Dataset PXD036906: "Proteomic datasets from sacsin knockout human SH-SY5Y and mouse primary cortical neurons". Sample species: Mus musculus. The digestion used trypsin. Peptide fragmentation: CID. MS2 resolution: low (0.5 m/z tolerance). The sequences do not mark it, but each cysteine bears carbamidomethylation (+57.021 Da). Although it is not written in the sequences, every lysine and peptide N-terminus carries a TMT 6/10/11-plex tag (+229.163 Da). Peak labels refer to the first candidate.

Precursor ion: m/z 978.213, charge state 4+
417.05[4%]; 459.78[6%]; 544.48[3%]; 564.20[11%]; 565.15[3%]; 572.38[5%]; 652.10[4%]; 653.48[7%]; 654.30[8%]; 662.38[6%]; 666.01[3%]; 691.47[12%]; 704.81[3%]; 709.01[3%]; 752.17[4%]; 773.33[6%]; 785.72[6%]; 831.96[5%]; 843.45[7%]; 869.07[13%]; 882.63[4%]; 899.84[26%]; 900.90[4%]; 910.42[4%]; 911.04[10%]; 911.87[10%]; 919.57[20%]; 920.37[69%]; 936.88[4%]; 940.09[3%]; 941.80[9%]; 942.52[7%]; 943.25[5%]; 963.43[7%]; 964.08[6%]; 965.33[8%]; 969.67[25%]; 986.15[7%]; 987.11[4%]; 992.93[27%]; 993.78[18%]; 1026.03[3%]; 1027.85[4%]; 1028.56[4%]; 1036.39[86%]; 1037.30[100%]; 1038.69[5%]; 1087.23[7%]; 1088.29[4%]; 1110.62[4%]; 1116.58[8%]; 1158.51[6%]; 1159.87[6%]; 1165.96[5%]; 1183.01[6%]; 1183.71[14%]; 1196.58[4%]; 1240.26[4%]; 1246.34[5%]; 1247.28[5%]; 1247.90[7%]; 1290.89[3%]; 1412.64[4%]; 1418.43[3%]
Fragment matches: 417.05 = y3, 564.20 = y4, 1087.23 = y9, 920.37 = y16++, 963.43 = y17++, 654.30 = b9++, 899.84 = b13++, 992.93 = b14++, 1036.39 = b15++, 1183.01 = b18++, 911.04 = y16-H2O++, 565.15 = y4 isotope, 1088.29 = y9 isotope
Proposed peptide: RPYTGNPQYTYNNWSPPVQSNETSN[+0.9840]GYFLER
Probability correct: 0.65
Next best: RPYTGNPQYTYNNWSPPVQSN[+0.9840]ETSNGYFLER (0.05); anything else (0.30)